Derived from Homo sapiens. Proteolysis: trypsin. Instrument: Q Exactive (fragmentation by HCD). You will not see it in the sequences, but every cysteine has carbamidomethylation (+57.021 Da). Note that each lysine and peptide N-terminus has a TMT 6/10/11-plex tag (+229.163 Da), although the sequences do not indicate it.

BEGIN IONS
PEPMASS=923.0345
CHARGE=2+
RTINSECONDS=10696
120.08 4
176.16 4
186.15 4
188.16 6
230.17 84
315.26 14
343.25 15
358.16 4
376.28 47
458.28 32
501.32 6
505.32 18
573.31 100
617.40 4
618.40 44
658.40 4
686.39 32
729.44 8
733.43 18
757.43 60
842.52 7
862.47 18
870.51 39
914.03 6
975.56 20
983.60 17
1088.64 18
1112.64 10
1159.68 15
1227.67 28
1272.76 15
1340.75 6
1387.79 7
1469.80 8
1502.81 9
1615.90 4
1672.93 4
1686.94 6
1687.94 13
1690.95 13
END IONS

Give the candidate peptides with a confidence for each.
LDDLALLEDLEK
Estimated confidence: very high, 99%

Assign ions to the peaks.
376.28 is y1, 505.32 is y2, 618.40 is y3, 733.43 is y4, 862.47 is y5, 975.56 is y6, 1088.64 is y7, 1159.68 is y8, 1272.76 is y9, 1387.79 is y10, 1502.81 is y11, 343.25 is b1, 458.28 is b2, 573.31 is b3, 686.39 is b4, 757.43 is b5, 870.51 is b6, 983.60 is b7, 1112.64 is b8, 1227.67 is b9, 1340.75 is b10, 1469.80 is b11, 315.26 is a1, 658.40 is a4, 729.44 is a5, 842.52 is a6, 914.03 is precursor-H2O²⁺, 358.16 is internal-LED, 230.17 is cleaved tag